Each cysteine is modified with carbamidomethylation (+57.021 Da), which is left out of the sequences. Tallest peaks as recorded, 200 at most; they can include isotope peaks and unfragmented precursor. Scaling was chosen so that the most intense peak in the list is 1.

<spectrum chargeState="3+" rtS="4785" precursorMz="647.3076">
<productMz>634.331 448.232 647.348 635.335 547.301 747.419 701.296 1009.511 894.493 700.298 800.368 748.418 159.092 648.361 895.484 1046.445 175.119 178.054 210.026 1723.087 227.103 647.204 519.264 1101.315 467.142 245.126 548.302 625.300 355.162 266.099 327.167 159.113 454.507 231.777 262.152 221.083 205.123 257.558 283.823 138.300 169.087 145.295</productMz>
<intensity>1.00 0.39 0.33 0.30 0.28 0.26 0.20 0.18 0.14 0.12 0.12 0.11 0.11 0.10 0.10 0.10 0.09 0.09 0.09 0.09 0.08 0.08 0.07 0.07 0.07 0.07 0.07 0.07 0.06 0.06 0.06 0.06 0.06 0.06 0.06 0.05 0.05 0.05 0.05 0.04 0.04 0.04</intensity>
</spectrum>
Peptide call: AGMSPEGAVMDFLSVWSR
Posterior probability: 99%
Next best: none close
Molecular formula: C85H130N22O26S2
Theoretical neutral mass: 1938.8968 Da
Bond coverage: 10 of 17
Precursor neutral mass: 1938.901 Da
Order taken from the database: A1-A8
Identified fragments:
ion	m/z
imm. W	159.092
y1	175.119
PE internal	227.103
y2-NH3	245.126
y2	262.152
PEGA internal	355.162
y3	448.232
y4	547.301
y4 13C	548.302
y5	634.331
y5 13C	635.335
b8	701.296
y6	747.419
y6 13C	748.418
b9	800.368
y7	894.493
y8	1009.511

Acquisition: Organism of origin: Fusarium graminearum. Sample conditions: extract: stress granule-enriched fraction. Peptides were produced with trypsin as the protease. Which instrument? Q Exactive.